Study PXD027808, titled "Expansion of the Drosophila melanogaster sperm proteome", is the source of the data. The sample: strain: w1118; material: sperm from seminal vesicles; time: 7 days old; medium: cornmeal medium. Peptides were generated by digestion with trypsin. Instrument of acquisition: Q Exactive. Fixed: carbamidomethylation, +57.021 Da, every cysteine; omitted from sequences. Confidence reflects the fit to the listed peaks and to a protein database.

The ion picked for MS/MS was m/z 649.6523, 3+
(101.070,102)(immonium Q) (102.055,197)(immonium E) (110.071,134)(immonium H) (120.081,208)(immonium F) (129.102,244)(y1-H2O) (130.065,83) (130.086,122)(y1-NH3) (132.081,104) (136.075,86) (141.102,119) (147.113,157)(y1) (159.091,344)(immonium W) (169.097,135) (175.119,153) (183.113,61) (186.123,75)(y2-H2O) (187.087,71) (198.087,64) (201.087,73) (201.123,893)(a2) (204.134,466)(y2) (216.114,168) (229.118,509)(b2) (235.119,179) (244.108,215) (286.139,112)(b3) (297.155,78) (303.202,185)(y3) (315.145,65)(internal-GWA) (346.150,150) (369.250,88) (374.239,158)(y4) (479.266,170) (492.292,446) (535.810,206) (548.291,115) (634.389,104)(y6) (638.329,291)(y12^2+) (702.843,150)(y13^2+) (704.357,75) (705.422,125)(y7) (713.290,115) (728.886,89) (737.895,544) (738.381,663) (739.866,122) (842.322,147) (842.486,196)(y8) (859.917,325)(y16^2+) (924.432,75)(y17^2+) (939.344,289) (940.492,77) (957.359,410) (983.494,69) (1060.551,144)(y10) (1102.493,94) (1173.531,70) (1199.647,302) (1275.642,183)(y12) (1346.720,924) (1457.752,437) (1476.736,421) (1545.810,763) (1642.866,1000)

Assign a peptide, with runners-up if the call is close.
- VEGWAESQSMHAFLAVGK (99%)
Likely also present: HPEFSDEDPAQFELPRPDIGFR (4+, m/z 650.56): y1 175.119, b2 235.119, y4 492.292, b6 713.290, b8 957.359, y10 1199.647, y11 1346.720, y13 1545.810, y14 1642.866